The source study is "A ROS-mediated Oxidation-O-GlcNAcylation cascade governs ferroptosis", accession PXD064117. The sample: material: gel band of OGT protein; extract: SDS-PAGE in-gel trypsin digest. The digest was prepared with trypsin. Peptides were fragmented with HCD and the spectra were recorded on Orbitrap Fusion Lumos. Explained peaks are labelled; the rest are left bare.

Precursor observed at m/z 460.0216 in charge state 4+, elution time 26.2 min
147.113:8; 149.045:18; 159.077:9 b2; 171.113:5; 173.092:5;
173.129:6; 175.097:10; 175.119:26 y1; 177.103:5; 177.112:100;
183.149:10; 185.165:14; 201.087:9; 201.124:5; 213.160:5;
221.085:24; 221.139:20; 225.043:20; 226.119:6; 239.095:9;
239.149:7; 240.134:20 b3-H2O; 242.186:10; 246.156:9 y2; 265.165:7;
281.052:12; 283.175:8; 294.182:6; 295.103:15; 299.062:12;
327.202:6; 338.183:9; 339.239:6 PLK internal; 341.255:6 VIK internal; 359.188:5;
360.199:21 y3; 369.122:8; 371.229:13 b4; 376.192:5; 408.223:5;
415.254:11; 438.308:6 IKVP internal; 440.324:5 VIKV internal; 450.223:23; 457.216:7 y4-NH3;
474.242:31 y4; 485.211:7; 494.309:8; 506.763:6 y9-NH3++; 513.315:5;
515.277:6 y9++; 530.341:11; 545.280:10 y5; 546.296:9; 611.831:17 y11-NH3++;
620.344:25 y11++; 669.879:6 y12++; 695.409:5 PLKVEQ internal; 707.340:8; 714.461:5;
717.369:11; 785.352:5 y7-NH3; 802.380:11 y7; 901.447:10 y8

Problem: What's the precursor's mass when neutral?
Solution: Taking the proton mass 1.00728 off the m/z and then multiplying by 4 gives 1836.057 Da.

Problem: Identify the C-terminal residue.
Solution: Arginine, i.e. R.

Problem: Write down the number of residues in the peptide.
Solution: 17 residues.

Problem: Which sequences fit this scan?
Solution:
- GTVIKVPLKVEQANNAR 0.99

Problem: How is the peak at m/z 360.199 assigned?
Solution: The peak at m/z 360.199 comes from y3, that is, the last 3 residues (NAR), charge 1+.